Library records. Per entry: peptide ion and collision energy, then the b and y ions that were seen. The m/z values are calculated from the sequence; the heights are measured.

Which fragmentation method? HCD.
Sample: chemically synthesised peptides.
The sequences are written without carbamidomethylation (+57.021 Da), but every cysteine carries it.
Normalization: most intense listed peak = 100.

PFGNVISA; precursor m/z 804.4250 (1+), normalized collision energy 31
245.128:23 "b2"
302.150:19 "b3"
416.193:100 "b4"
515.261:98 "b5"
628.345:23 "b6"
715.377:12 "b7"

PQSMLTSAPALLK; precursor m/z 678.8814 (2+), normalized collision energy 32
147.113:19 "y1"
226.119:100 "b2"
260.197:22 "y2"
313.151:48 "b3"
373.281:10 "y3"
444.191:19 "b4"
444.318:2 "y4"
541.371:62 "y5"
612.408:14 "y6"
658.323:3 "b6"
699.440:28 "y7"
745.355:2 "b7"
800.488:54 "y8"
816.392:7 "b8"
913.572:33 "y9"
984.482:6 "b10"
1044.612:19 "y10"
1097.566:3 "b11"
1131.644:69 "y11"
1259.703:6 "y12"

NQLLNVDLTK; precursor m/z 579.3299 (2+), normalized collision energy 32
147.113:10 "y1"
243.109:100 "b2"
248.160:18 "y2"
356.193:42 "b3"
361.245:20 "y3"
401.737:1 "y7(2+)"
469.277:3 "b4"
476.271:25 "y4"
575.340:19 "y5"
583.320:1 "b5"
689.383:61 "y6"
802.467:95 "y7"
915.551:83 "y8"

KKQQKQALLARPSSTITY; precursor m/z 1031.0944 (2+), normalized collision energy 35
182.081:7 "y1"
257.197:33 "b2"
283.129:21 "y2"
385.256:39 "b3"
513.314:31 "b4"
641.409:42 "b5"
647.409:6 "b11(2+)"
768.377:19 "y7"
769.468:13 "b6"
782.968:4 "b14(2+)"
833.492:16 "b15(2+)"
840.505:13 "b7"
890.034:39 "b16(2+)"
902.999:11 "y16(2+)"
924.479:30 "y8"
940.557:32 "b17(2+)"
953.589:18 "b8"
967.047:38 "y17(2+)"
995.516:52 "y9"
1066.673:17 "b9"
1108.600:64 "y10"
1137.710:13 "b10"
1221.684:59 "y11"
1292.721:97 "y12"
1420.779:100 "y13"
1548.874:64 "y14"
1676.933:38 "y15"
1804.992:15 "y16"